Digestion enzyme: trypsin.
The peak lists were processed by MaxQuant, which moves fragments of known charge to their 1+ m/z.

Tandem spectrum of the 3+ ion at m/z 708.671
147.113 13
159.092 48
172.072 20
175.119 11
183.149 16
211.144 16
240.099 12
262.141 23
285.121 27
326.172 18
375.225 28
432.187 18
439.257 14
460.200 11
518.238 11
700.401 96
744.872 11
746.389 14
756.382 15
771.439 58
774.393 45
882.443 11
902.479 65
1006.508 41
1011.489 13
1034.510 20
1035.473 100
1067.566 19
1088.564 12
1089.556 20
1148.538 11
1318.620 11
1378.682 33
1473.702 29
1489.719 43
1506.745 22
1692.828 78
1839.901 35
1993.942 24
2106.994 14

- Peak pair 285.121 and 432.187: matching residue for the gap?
  Observed 147.066, residue mass 147.068, matched to phenylalanine (F).

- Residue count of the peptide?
  17 residues.

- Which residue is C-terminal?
  Lysine, i.e. K.

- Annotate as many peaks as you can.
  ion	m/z
y1	147.113
y2	262.141
y3	375.225
y8	1067.566
y11	1378.682
y12	1506.745
y13	1692.828
y14	1839.901
b3	285.121
b4	432.187
y12-NH3	1489.719
y12-H2O^2	744.872
y16-NH3	1993.942
immonium W	159.092

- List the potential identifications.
  (ac)-AGNFWQSSHHQQWILDK
Probability correct: 99%

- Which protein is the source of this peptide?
  Cyclin-C (LOC118262683, A0A2H1WZA6, Spodoptera frugiperda), residues 2 to 18 (not unique: other genes encoding it, 1).

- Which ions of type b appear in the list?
  b3 and b4.